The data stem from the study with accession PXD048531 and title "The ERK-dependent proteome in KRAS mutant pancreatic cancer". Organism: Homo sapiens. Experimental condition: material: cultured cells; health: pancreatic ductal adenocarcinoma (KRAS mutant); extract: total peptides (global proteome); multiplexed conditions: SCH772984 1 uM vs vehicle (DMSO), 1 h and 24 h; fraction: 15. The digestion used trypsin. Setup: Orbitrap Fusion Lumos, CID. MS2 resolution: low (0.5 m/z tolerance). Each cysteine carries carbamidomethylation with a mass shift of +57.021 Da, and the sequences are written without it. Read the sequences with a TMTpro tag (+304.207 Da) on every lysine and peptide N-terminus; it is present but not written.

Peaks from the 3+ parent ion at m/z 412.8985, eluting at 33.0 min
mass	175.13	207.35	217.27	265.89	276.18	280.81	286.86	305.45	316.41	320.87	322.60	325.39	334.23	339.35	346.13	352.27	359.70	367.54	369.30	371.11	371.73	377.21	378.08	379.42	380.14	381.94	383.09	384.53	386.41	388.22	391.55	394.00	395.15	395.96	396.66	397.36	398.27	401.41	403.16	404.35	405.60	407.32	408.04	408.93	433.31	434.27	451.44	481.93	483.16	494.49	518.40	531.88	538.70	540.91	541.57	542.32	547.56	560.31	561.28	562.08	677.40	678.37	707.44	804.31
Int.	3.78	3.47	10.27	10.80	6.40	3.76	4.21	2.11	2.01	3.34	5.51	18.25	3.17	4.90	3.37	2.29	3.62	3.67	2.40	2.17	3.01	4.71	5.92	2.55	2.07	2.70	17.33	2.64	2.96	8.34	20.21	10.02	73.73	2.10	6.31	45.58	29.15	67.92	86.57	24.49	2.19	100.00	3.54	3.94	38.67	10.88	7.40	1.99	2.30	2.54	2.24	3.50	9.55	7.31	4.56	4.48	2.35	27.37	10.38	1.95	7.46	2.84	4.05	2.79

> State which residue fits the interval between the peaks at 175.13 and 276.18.
It works out to 101.05, which fits threonine (T) (residue mass 101.05).

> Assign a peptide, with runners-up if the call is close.
QPFFHTR
Confidence: 0.99

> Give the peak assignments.
407.32 is p-H2O+++, 403.16 is y6++, 433.31 is b1, 560.31 is y4, 434.27 is b1 iso1, 265.89 is b2++, 561.28 is y4 iso1, 217.27 is b1++, 394.00 is y6-H2O++, 677.40 is b3, 276.18 is y2, 707.44 is y5, 175.13 is y1, 280.81 is y4++, 678.37 is b3 iso1, 804.31 is y6

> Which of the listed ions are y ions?
y1, y2, y4, y5 and y6.

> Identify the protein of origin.
Low-density lipoprotein receptor-related protein 5 (LRP5, O75197), residues 292 to 298.

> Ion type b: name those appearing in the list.
b1, b2 and b3.

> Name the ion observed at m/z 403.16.
m/z 403.16 is y6++: the last 6 residues (PFFHTR), charge 2+.